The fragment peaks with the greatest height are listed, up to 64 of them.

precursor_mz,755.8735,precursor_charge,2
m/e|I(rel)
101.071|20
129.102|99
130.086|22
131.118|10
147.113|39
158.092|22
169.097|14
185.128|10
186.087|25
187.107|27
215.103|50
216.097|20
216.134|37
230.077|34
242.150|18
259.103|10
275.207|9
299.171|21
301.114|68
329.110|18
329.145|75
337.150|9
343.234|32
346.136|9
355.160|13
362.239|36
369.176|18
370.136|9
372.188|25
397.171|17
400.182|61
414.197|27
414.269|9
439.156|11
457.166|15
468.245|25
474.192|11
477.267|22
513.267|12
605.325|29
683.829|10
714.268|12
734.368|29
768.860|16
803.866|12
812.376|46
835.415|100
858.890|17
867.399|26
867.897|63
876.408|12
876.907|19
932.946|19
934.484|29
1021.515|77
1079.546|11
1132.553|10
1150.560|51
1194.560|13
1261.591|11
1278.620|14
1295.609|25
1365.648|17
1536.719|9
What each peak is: 129.102 is y1-H2O | 130.086 is y1-NH3 | 147.113 is y1 | 216.134 is b2 | 299.171 is b3-H2O | 343.234 is y3 | 414.197 is b4-H2O | 414.269 is y4 | 1079.546 is y11 | 1194.560 is y12 | 1295.609 is y13
Suggested sequence: SKTDGGTTDYAAPVK, probability 90%
Modifications: none
Molecular formula: C64H103N17O25
Precursor mass error: +0.9 ppm
Organism: Homo sapiens
Measured neutral mass: 1509.732 Da
Residues the ladder does not order: S1-K2, G5-A11, P13-V14

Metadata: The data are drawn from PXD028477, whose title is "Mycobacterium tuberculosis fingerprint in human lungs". The study's record names Homo sapiens and Mycobacterium tuberculosis H37Rv. Recorded for this sample: material: exhaled breath condensate; extract: total protein, trypsin digest. Proteolysis was carried out with trypsin. Instrument used: Q Exactive HF-X.